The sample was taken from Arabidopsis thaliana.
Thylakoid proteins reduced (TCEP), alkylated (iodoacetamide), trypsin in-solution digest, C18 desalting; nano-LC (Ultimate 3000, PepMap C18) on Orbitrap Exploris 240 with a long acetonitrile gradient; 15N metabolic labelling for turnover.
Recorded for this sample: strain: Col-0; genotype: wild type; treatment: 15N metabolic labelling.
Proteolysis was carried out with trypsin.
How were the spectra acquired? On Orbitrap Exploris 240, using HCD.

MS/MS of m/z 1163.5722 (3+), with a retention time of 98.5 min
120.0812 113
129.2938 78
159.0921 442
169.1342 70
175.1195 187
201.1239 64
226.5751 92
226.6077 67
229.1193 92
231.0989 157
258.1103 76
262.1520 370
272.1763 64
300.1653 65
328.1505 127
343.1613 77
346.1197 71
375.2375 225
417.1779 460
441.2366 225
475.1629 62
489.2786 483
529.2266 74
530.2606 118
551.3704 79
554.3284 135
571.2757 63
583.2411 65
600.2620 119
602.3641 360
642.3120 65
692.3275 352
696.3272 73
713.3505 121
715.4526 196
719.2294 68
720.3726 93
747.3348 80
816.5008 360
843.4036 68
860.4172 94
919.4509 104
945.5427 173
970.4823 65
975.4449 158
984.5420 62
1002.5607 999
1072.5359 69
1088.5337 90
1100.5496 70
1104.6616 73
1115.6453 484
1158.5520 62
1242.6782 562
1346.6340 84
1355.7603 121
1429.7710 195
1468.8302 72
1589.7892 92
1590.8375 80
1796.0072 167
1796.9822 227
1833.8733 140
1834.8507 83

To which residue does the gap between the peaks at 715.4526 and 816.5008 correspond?
The interval measures 101.0482 and matches threonine (T), residue mass 101.0477.

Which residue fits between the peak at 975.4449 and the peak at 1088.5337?
Here the gap is 113.0888, a match for leucine or isoleucine (L/I) with its residue mass of 113.0841.

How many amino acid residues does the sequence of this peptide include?
32 residues.

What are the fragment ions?
1002.5607: y9, 1115.6453: y10, 489.2786: y4, 262.1520: y2, 602.3641: y5, 816.5008: y7, 375.2375: y3, 715.4526: y6, 1429.7710: y13, 175.1195: y1, 945.5427: y8, 975.4449: b9, 231.0989: int(ET), 1833.8733: y16, 713.3505: b7, 120.0812: Imm-F, 860.4172: b8, 1589.7892: y14, 229.1193: b2, 1088.5337: b10, 1346.6340: b13, 343.1613: int(DLN), 258.1103: int(QE), 696.3272: b7-NH3, 346.1197: int(C[Carbamidomethyl]GQ), 1100.5496: y20++, 642.3120: b6, 201.1239: a2, 571.2757: b5, 475.1629: int(EC[Carbamidomethyl]GQ), 984.5420: y9-H2O

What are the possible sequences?
LDLNDAAFDLSNGPVIDEC[Carbamidomethyl]GQELGETLLNLSR
Confidence in the match: 99%

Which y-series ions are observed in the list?
y1, y2, y3, y4, y5, y6, y7, y8, y9, y10, y13, y14, y16 and y20.